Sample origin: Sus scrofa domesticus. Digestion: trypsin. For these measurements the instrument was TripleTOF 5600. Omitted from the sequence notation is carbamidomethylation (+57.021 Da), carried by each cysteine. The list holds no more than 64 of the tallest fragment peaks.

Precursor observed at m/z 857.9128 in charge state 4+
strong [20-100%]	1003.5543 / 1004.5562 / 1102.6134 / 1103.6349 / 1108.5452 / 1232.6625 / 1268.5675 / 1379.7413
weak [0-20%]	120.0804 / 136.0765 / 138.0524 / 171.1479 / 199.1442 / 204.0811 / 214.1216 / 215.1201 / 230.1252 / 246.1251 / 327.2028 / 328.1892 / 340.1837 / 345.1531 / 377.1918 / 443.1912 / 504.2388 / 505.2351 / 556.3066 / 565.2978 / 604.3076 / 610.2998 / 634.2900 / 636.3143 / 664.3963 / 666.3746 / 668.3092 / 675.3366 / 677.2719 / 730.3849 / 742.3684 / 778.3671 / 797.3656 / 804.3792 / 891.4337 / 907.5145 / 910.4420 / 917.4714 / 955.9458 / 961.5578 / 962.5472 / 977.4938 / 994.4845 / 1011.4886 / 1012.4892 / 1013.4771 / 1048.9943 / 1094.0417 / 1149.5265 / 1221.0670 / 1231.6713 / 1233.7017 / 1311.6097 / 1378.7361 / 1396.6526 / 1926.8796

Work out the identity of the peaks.
377.1918 is y3 +AMR | 668.3092 is y5 +QY | 797.3656 is y6 +E | 910.4420 is y7 +L | 1011.4886 is y8 +T | 1108.5452 is y9 +P | 1268.5675 is y10 +C | 1396.6526 is y11 +K | 1926.8796 is y16 | 1013.4771 is y17^2 +V | 1048.9943 is y18^2 +A | 1221.0670 is y21^2 +CAL | 199.1442 is b2 +VV | 604.3076 is b7 | 675.3366 is b8 +A | 804.3792 is b9 +E | 917.4714 is b10 +I | 994.4845 is y8-NH3 | 171.1479 is a2 | 136.0765 is imm. Y

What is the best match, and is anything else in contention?
VVYGGGAAEIACALAVSQEADKCPTLEQYAMR
P(correct): 99%

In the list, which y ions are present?
y3, y5, y6, y7, y8, y9, y10, y11, y16, y17, y18 and y21.

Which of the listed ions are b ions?
b2, b7, b8, b9 and b10.